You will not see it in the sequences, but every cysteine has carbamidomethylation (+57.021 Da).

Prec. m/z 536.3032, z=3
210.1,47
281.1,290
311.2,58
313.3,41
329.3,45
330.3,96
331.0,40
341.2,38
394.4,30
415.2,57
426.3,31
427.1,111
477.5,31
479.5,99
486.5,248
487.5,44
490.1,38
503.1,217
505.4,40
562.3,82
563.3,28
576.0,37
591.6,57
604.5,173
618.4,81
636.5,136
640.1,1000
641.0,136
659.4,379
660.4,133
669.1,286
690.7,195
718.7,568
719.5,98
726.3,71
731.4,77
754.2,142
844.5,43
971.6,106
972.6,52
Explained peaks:
ion	m/z
y6	562.3
y7 +P	659.4
y7++	330.3
y8++ +K	394.4
y10 +PS	971.6
y10++	486.5
y13++ +PPI	640.1
y13+++	427.1
y14++ +T	690.7
b3 +[Formyl]-KAT	329.3
b4 +P	426.3
b6 +PI	636.5
b2-H2O	210.1
b3-H2O	311.2
b5-H2O	505.4
b6-H2O	618.4
y6 isotope	563.3
y7 isotope	660.4
y10 isotope	972.6
Matches:
1) [Formyl]-KATPPIPSKPPGGFGK (prob. 0.70)
2) K[Formyl]ATPPIPSKPPGGFGK (prob. 0.15)
The peaks do not settle the modification site.
Species: Homo sapiens

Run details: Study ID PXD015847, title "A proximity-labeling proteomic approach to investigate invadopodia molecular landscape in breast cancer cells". The sample was sourced from Homo sapiens. The proteins underwent trypsin digestion. Spectra were acquired on LTQ Orbitrap Velos. MS2 resolution: low (0.5 m/z tolerance).